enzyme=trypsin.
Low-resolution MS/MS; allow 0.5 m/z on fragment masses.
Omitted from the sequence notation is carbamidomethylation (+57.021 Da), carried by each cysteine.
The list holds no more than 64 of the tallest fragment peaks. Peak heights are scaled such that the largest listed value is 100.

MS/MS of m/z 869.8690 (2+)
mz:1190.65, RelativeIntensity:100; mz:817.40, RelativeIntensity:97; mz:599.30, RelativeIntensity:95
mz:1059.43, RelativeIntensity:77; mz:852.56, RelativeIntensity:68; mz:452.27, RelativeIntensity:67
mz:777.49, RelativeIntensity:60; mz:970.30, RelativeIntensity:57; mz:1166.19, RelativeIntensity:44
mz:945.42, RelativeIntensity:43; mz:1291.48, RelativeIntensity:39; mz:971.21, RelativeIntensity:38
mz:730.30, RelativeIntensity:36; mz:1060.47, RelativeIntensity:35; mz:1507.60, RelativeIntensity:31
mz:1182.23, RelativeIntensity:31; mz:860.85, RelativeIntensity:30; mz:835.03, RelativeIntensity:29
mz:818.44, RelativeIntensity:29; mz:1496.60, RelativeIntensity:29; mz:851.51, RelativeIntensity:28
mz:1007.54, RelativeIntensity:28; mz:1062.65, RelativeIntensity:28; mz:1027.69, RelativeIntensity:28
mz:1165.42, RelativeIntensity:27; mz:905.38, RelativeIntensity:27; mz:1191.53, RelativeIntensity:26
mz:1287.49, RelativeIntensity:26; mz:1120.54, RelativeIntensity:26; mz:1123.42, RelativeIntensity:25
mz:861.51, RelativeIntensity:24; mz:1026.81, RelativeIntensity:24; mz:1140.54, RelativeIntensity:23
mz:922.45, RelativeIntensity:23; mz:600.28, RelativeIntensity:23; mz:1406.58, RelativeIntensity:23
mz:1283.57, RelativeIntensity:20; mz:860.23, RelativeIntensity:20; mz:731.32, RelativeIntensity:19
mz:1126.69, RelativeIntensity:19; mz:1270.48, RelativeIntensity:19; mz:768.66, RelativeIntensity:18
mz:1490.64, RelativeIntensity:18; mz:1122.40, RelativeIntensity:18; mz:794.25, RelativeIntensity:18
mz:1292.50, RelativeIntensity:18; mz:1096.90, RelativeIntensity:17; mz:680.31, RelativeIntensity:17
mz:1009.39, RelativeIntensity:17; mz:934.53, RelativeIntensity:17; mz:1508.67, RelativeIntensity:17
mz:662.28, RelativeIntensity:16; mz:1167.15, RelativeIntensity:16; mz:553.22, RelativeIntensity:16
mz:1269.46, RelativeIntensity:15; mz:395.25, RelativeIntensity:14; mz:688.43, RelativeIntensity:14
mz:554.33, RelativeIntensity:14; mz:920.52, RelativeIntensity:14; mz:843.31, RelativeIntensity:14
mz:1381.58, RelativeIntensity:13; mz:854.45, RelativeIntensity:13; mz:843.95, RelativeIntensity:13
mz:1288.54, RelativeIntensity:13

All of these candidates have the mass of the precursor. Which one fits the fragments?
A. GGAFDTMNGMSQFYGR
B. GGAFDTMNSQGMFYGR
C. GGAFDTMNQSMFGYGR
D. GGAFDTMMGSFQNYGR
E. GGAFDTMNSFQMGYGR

C
The matched b and y ions number 11 for A, 12 for B, 18 for C, 8 for D and 12 for E.

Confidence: 0.99
Peaks accounted for:
  395.25 y(3)+
  452.27 y(4)+
  599.30 y(5)+
  730.30 y(6)+
  817.40 y(7)+
  945.42 y(8)+
  1059.43 y(9)+
  1190.65 y(10)+
  1291.48 y(11)+
  1406.58 y(12)+
  777.49 y(13)++
  680.31 b(7)+
  794.25 b(8)+
  922.45 b(9)+
  1009.39 b(10)+
  1140.54 b(11)+
  1287.49 b(12)+
  1507.60 b(14)+
  662.28 b(7)-H2O+
  905.38 b(9)-NH3+
  1122.40 b(11)-H2O+
  1123.42 b(11)-NH3+
  1269.46 b(12)-H2O+
  1270.48 b(12)-NH3+
  1490.64 b(14)-NH3+
  860.85 prec-H2O++
  600.28 y(5)+ iso1
  731.32 y(6)+ iso1
  818.44 y(7)+ iso1
  1060.47 y(9)+ iso1
  1191.53 y(10)+ iso1
  1288.54 b(12)+ iso1
  1292.50 y(11)+ iso1
  1508.67 b(14)+ iso1